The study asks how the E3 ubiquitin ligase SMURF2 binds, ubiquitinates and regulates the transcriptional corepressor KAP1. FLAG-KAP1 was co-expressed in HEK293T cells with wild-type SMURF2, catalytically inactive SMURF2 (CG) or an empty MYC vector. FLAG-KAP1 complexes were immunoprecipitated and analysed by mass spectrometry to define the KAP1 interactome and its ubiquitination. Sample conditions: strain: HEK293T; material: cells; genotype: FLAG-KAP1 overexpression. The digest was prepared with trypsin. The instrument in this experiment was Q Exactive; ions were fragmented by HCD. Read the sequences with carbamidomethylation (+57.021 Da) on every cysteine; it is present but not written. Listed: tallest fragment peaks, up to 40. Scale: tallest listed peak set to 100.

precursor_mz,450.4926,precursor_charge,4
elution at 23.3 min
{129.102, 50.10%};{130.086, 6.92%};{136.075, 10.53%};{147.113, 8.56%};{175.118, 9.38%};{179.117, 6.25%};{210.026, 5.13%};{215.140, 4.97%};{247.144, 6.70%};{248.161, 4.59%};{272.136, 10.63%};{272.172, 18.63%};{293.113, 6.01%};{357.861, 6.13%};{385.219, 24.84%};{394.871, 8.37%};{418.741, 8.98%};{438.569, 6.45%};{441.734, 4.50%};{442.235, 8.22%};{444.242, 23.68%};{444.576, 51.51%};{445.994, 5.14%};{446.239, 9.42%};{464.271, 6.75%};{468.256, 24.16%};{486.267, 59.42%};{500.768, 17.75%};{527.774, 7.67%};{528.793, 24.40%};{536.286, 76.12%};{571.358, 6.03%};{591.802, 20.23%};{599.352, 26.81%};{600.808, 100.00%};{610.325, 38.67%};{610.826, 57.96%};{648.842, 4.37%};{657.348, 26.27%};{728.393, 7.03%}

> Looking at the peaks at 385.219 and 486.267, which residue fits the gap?
Gap 101.048: threonine (T), residue mass 101.048.

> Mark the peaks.
y1 (175.118) | int(IT) (215.140) | b2 (272.136) | y2 (272.172) | y9^3+ (357.861) | b3 (385.219) | y11^3+ (438.569) | p-H2O^4+ (445.994) | p-NH3^4+ (446.239) | b4-H2O (468.256) | b4 (486.267) | y8^2+ (500.768) | y9-NH3^2+ (527.774) | y9^2+ (536.286) | a5 (571.358) | y10-H2O^2+ (591.802) | b5 (599.352) | y10^2+ (600.808) | y11-NH3^2+ (648.842) | y11^2+ (657.348) | b6 (728.393)

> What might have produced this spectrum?
RDITLEASRENNKPR
Probability: 99%